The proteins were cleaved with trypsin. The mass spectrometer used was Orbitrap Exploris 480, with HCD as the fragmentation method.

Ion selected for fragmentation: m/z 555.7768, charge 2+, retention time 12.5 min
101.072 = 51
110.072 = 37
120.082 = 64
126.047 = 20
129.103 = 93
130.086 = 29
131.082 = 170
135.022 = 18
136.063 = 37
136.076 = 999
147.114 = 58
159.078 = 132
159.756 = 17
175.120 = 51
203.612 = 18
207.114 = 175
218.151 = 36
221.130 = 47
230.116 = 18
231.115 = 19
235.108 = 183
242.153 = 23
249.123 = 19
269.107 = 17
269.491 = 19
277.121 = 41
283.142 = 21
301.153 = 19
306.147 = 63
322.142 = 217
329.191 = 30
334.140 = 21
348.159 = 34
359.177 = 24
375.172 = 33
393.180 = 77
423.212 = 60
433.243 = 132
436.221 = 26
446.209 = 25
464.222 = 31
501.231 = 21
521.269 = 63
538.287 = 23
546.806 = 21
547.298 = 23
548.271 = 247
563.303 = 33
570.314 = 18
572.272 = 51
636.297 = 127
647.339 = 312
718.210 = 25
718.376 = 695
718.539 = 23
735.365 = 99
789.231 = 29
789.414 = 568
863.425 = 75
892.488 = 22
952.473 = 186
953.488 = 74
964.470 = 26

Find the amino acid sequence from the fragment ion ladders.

From precursor m/z 555.7768 and charge 2+, the neutral mass comes to 1109.539 Da.

y series read C-terminus first; origin at water plus a proton (19.018):
y1 147.114: +128.096 = K
y2 218.151: +71.037 = A
y4 433.243: +215.092 = possibly N + T, or Q + S
y5 548.271: +115.028 = D
y6 647.339: +99.068 = V
y7 718.376: +71.037 = A
y8 789.414: +71.038 = A
y9 952.473: +163.059 = Y
Difference between MH+ and the last y ion: 158.07 = possibly A + S, or G + T

In the b series, reading runs from the N-terminus and begins at a proton (1.007):
b2 159.078: +158.071 = possibly A + S, or G + T
b3 322.142: +163.064 = Y
b4 393.180: +71.038 = A

Combined: (158.071 Da)YAAVD(215.092 Da)AK. These steps give only the mass of each gap.

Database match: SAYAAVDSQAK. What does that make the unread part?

SA weighs 158.069, for the gap of 158.071.
SQ weighs 215.091, for the gap of 215.092.
The whole peptide comes to 1109.535 Da, against 1109.539 measured.

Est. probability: 99%
Fragment assignments:
  101.072 immonium Q
  129.103 y1-H2O
  130.086 y1-NH3
  131.082 a2
  136.076 immonium Y
  147.114 y1
  159.078 b2
  207.114 internal AY-CO
  218.151 y2
  235.108 internal AY
  242.153 internal AAV
  306.147 internal AYA
  322.142 b3
  375.172 b4-H2O
  393.180 b4
  433.243 y4
  446.209 b5-H2O
  548.271 y5
  647.339 y6
  718.376 y7
  789.414 y8
  952.473 y9